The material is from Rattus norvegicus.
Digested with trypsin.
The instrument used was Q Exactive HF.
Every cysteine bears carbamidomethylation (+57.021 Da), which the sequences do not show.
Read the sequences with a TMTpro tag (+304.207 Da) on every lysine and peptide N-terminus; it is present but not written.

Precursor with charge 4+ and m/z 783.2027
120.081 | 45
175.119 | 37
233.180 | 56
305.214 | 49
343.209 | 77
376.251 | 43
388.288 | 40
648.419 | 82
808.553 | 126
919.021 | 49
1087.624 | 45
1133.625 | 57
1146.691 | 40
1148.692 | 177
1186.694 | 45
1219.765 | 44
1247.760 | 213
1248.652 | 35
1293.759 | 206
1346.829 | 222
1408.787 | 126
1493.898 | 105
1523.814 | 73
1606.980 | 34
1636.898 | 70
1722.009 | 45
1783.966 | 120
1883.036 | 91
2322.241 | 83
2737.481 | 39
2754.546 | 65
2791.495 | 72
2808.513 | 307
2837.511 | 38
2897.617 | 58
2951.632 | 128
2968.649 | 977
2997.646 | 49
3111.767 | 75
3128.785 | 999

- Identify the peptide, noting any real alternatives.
  AKPNEVVFLDDFGSNLKPAR
Estimated probability: 99%

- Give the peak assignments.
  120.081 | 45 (imm. F)
175.119 | 37 (y1)
233.180 | 56 (none)
305.214 | 49 (intact tag)
343.209 | 77 (y3)
376.251 | 43 (b1)
388.288 | 40 (none)
648.419 | 82 (none)
808.553 | 126 (b2)
919.021 | 49 (b11^2)
1087.624 | 45 (none)
1133.625 | 57 (none)
1146.691 | 40 (y8)
1148.692 | 177 (b5)
1186.694 | 45 (none)
1219.765 | 44 (a6)
1247.760 | 213 (b6)
1248.652 | 35 (none)
1293.759 | 206 (y9)
1346.829 | 222 (b7)
1408.787 | 126 (y10)
1493.898 | 105 (b8)
1523.814 | 73 (y11)
1606.980 | 34 (b9)
1636.898 | 70 (y12)
1722.009 | 45 (b10)
1783.966 | 120 (y13)
1883.036 | 91 (y14)
2322.241 | 83 (y18)
2737.481 | 39 (none)
2754.546 | 65 (y19)
2791.495 | 72 (none)
2808.513 | 307 (none)
2837.511 | 38 (none)
2897.617 | 58 (none)
2951.632 | 128 (none)
2968.649 | 977 (none)
2997.646 | 49 (none)
3111.767 | 75 (none)
3128.785 | 999 (none)

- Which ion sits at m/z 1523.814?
  The peak at m/z 1523.814 belongs to y11, i.e. the last 11 residues (DDFGSNLKPAR), charge 1+.

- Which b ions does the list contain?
  b1, b2, b5, b6, b7, b8, b9, b10 and b11.

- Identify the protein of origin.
  Bifunctional epoxide hydrolase 2 (Ephx2, P80299), residues 175 to 194.

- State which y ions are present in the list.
  y1, y3, y8, y9, y10, y11, y12, y13, y14, y18 and y19.